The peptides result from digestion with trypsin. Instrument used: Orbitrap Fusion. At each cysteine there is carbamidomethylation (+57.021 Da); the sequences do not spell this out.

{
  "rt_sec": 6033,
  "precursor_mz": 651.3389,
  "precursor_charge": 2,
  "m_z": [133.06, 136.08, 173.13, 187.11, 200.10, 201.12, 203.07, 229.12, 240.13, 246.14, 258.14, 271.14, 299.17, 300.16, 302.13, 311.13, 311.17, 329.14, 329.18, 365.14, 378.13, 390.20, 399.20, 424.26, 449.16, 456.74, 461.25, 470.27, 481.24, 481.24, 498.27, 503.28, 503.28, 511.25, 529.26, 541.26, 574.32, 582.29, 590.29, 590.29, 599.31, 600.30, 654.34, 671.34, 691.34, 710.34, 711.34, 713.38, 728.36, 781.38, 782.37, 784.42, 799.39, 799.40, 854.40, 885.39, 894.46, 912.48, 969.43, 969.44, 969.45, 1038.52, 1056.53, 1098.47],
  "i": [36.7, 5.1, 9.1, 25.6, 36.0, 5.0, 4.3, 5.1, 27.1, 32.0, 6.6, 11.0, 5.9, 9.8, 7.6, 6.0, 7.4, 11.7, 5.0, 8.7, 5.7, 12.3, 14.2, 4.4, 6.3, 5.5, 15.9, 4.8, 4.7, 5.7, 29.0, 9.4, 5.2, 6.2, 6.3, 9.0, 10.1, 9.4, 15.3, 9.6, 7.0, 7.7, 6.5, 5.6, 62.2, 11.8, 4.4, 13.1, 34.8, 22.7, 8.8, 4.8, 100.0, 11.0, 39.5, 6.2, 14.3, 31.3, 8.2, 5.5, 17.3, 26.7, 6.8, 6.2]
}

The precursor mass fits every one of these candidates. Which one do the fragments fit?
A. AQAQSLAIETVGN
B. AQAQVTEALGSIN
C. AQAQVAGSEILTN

Answer: B (AQAQVTEALGSIN). Looking at matched b and y ions, we get 7 for A, 14 for B and 5 for C.

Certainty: very strong, 99%
Ion assignments: {"133.06": "y1", "246.14": "y2", "390.20": "y4", "503.28": "y5", "574.32": "y6", "200.10": "b2", "271.14": "b3", "399.20": "b4", "498.27": "b5", "599.31": "b6", "728.36": "b7", "799.39": "b8", "912.48": "b9", "1056.53": "b11", "229.12": "y2-17", "481.24": "b5-17", "582.29": "b6-17", "710.34": "b7-18", "711.34": "b7-17", "781.38": "b8-18", "782.37": "b8-17", "894.46": "b9-18", "1038.52": "b11-18", "470.27": "a5", "173.13": "internal VT-28", "201.12": "internal VT", "240.13": "internal LGS-18", "258.14": "internal LGS", "299.17": "internal AQV", "302.13": "internal TEA", "311.17": "internal QVT-18", "329.18": "internal QVT"}